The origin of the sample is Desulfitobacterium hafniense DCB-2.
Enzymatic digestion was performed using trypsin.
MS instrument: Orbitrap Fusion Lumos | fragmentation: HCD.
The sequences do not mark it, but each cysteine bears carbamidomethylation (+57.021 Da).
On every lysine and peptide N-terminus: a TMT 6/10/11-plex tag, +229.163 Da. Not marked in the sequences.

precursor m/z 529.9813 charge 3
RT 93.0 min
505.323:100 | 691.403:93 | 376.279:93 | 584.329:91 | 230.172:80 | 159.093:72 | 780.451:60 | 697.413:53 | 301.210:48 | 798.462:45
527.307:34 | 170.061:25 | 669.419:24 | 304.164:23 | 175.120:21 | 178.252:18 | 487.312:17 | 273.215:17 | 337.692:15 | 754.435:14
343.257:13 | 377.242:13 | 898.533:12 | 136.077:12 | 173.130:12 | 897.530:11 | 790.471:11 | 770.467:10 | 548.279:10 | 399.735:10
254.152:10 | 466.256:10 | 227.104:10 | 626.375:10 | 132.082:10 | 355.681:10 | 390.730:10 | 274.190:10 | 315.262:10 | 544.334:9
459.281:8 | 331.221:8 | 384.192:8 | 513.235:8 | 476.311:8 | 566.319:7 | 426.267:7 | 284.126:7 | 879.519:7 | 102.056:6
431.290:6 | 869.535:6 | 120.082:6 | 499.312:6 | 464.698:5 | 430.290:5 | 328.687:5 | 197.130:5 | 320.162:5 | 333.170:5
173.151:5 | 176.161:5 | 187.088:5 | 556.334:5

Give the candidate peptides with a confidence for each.
APEGLTVWEK
Confidence: 99%

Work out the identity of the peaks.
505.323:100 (y2) | 691.403:93 (y3) | 376.279:93 (y1) | 584.329:91 (b4) | 230.172:80 (tag ion) | 159.093:72 (imm. W) | 780.451:60 (b6-H2O) | 697.413:53 (b5) | 301.210:48 (b1) | 798.462:45 (b6)
527.307:34 (b3) | 170.061:25 (?) | 669.419:24 (a5) | 304.164:23 (?) | 175.120:21 (?) | 178.252:18 (?) | 487.312:17 (y2-H2O) | 273.215:17 (a1) | 337.692:15 (y3-NH3(2+)) | 754.435:14 (?)
343.257:13 (?) | 377.242:13 (?) | 898.533:12 (b7 isotope) | 136.077:12 (?) | 173.130:12 (?) | 897.530:11 (b7) | 790.471:11 (y4) | 770.467:10 (a6) | 548.279:10 (?) | 399.735:10 (?)
254.152:10 (?) | 466.256:10 (?) | 227.104:10 (internal PE) | 626.375:10 (?) | 132.082:10 (?) | 355.681:10 (?) | 390.730:10 (?) | 274.190:10 (?) | 315.262:10 (?) | 544.334:9 (?)
459.281:8 (?) | 331.221:8 (?) | 384.192:8 (?) | 513.235:8 (?) | 476.311:8 (?) | 566.319:7 (b4-H2O) | 426.267:7 (?) | 284.126:7 (internal PEG) | 879.519:7 (b7-H2O) | 102.056:6 (imm. E)
431.290:6 (?) | 869.535:6 (a7) | 120.082:6 (?) | 499.312:6 (a3) | 464.698:5 (?) | 430.290:5 (?) | 328.687:5 (?) | 197.130:5 (?) | 320.162:5 (?) | 333.170:5 (?)
173.151:5 (?) | 176.161:5 (?) | 187.088:5 (?) | 556.334:5 (a4)

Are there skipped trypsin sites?
None present.